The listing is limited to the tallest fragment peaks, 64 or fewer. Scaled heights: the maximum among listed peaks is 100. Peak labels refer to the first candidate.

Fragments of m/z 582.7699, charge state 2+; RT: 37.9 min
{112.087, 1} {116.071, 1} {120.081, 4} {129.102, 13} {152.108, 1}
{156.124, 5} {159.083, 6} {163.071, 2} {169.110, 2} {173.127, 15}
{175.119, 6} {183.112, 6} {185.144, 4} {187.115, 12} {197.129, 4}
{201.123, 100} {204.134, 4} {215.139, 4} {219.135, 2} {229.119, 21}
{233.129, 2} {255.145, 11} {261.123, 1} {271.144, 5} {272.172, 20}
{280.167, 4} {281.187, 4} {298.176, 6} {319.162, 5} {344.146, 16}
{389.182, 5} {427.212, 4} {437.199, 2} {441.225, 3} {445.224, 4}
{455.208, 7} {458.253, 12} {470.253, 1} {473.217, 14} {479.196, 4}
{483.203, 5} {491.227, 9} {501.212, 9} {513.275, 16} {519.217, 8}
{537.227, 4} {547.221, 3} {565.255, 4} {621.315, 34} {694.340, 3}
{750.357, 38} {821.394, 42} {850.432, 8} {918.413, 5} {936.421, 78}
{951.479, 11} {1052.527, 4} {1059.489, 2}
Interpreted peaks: 175.119 (y1 +R), 272.172 (y2 +P), 458.253 (y3 +W), 621.315 (y4 +Y), 750.357 (y5 +E), 821.394 (y6 +A), 936.421 (y7 +D), 229.119 (b2 +DL), 344.146 (b3 +D), 255.145 (y2-NH3), 441.225 (y3-NH3), 918.413 (y7-H2O), 201.123 (a2), 479.196 (int(EYW)), 112.087 (imm. R-NH3)
Sequence: DLDAEYWPR, probability 99%
Mods: none
Formula: C53H73N13O17
Calculated monoisotopic mass: 1163.5247 Da
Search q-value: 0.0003
Residues whose order the peaks leave open: D1-L2

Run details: The protease used was trypsin.